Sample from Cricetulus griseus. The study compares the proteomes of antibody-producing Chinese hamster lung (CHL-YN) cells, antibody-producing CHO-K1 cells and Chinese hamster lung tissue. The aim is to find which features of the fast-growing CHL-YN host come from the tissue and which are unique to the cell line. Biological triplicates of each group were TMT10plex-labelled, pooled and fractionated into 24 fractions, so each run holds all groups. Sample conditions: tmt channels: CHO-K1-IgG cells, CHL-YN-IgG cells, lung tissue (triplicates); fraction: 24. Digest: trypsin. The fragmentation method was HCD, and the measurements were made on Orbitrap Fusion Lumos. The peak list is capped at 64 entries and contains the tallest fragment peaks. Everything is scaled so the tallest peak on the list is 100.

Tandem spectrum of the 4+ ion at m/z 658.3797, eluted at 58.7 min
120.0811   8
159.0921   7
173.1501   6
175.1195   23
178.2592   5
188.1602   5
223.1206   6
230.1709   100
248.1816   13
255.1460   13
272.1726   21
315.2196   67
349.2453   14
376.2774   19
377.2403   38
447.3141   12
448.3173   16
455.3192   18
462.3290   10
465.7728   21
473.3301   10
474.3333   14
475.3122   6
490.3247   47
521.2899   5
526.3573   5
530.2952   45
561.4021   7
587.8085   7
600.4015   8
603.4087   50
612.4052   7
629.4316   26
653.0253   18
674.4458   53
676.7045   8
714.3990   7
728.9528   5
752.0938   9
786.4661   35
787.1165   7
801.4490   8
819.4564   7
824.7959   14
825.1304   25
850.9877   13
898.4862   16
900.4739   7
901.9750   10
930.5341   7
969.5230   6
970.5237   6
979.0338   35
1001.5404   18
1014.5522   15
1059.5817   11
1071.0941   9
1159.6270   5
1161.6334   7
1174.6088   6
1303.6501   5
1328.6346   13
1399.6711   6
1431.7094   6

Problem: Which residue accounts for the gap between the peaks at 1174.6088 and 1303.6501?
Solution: gap=129.0413; residue=glutamate (E); residue mass=129.0426

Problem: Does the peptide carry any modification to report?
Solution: Yes; a TMT 6/10/11-plex tag on the N-terminus, a TMT 6/10/11-plex tag on K7 and a TMT 6/10/11-plex tag on K14.

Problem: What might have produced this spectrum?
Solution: (tmt)-FILAPAK(tmt)QEDEWDK(tmt)PR
Match confidence: 99%

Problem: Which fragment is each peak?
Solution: 175.1195 y1, 272.1726 y2, 629.4316 y3, 315.2196 y3++, 930.5341 y5, 465.7728 y5++, 1059.5817 y6, 530.2952 y6++, 1174.6088 y7, 587.8085 y7++, 1303.6501 y8, 1431.7094 y9, 979.0338 y12++, 653.0253 y12+++, 1014.5522 y13++, 676.7045 y13+++, 1071.0941 y14++, 714.3990 y14+++, 752.0938 y15+++, 377.2403 b1, 490.3247 b2, 603.4087 b3, 674.4458 b4, 600.4015 b7++, 728.9528 b9++, 786.4661 b10++, 850.9877 b11++, 1001.5404 b13++, 787.1165 b14+++, 255.1460 y2-NH3, 612.4052 y3-NH3, 521.2899 y6-H2O++, 970.5237 y12-NH3++, 349.2453 a1, 462.3290 a2, 455.3192 internal-K(tmt)P, 526.3573 internal-PAK(tmt), 898.4862 internal-PAK(tmt)QED, 120.0811 F immonium, 159.0921 W immonium, 230.1709 tag ion